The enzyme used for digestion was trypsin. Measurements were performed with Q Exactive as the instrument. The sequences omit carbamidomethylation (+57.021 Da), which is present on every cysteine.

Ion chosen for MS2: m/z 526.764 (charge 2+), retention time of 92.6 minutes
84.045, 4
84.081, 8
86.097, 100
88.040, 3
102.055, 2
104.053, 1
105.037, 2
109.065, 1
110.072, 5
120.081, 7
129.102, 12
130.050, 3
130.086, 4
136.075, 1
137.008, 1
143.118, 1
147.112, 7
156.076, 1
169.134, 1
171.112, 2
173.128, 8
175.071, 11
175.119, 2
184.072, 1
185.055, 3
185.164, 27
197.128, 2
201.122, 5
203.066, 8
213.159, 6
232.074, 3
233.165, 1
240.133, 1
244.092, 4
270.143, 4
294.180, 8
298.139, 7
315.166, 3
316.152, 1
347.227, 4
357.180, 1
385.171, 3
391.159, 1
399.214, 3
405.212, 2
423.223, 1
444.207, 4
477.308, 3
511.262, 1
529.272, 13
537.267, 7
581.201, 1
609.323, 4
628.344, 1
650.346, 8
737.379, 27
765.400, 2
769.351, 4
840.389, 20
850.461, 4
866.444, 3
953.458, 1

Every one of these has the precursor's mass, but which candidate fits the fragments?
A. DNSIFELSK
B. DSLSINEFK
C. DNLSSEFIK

DSLSINEFK, choice B. Matched b and y ion counts: 2 for A, 9 for B and 1 for C.

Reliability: probable
Fragment ions:
* 86.097 = imm(L/I)
* 737.379 = y6
* 129.102 = y1-18
* 175.071 = a2
* 203.066 = b2
* 84.081 = imm(K-17)
* 173.128 = int(SL-28)
* 294.180 = y2
* 650.346 = y5
* 147.112 = y1
* 537.267 = y4
* 298.139 = b3-18
* 120.081 = imm(F)
* 201.122 = int(SL)
* 130.086 = y1-17
* 850.461 = y7
* 244.092 = int(NE)
* 84.045 = imm(E-18)
* 444.207 = int(SINE)
* 88.040 = a1
* 385.171 = b4-18
* 185.055 = b2-18
* 315.166 = int(SIN)
* 405.212 = y3-18
* 102.055 = imm(E)
* 316.152 = b3
* 391.159 = int(NEF)
* 423.223 = y3
Another precursor seems to contribute: VIACFDSLK (2+, m/z 526.78): b2 213.159, y3 347.227, y5 609.323, y6 769.351, y7 840.389